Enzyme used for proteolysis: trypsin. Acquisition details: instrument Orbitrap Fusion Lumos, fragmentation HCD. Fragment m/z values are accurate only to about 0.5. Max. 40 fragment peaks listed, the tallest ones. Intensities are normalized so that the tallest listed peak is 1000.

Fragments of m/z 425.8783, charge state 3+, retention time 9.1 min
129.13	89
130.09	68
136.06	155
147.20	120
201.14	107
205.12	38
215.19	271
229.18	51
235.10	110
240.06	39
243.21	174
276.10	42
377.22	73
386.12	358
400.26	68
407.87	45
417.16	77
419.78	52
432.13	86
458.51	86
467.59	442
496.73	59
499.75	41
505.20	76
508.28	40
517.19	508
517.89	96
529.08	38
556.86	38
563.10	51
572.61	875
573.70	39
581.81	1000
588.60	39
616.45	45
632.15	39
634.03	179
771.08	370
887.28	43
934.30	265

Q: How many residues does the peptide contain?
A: Residues: 10.

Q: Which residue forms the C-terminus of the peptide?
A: That is lysine (K).

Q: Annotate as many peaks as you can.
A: y1 at 147.20, y2 at 276.10, y5 at 634.03, y7 at 934.30, y7^2+ at 467.59, y8^2+ at 517.19, y9^2+ at 581.81, b2 at 243.21, y1-H2O at 129.13, y8-H2O^2+ at 508.28, a2 at 215.19, y6^2+ or b6^2+ at 386.12, y6 or b6 at 771.08, imm. Y at 136.06

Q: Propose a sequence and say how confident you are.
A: {"IEVYHEQTEK": "confident, 99%"}